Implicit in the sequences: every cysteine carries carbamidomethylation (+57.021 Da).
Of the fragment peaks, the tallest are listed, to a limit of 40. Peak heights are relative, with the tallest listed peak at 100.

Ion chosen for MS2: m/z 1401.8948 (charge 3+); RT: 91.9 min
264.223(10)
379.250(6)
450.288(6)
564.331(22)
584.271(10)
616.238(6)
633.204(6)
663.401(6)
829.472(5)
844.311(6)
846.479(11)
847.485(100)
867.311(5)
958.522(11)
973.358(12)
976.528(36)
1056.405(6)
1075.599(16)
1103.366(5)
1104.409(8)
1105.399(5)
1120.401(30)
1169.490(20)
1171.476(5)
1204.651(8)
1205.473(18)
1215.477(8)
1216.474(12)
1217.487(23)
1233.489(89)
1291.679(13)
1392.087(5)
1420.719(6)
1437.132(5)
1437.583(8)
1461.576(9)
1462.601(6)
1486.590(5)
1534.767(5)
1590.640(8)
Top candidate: HFSEDNNEM[Oxidation]IPMECDSFCS[Phospho]DQNESEVEPSVNADLK[Label:2H(4)] - 50%; HFSEDNNEM[Oxidation]IPMECDS[Phospho]FCSDQNESEVEPSVNADLK[Label:2H(4)] - 50%
These differ only in where the modification sits.
Source protein: Protein SCAF11 (SCAF11, Q99590) | Position in protein: 708-742
Peak labels (best match):
847.485  y8
1233.489  b10
976.528  y9
1120.401  b9
564.331  y5
1169.490  b10-64
1075.599  y10
1291.679  y12
1216.474  b10-17
973.358  b8
958.522  y9-18
264.223  y2
584.271  internal PSVNAD
1461.576  b12
1590.640  b13
1215.477  b10-18
1204.651  y11
379.250  y3
616.238  b5
1056.405  b9-64
633.204  internal PMECD
663.401  y6
1420.719  y13
450.288  y4
829.472  y8-18
867.311  b14-17^2
1534.767  y14
1103.366  b9-17

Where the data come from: organism=Homo sapiens. Sample details: strain: Jurkat (CD22BBz CAR clone) co-incubated with NALM6; material: cells; time: 15 min co-incubation; extract: phosphopeptides (TiO2 and Fe-NTA enrichment); fraction: high pH fraction 11. Digest: trypsin. MS instrument: Q Exactive HF-X | fragmentation: HCD.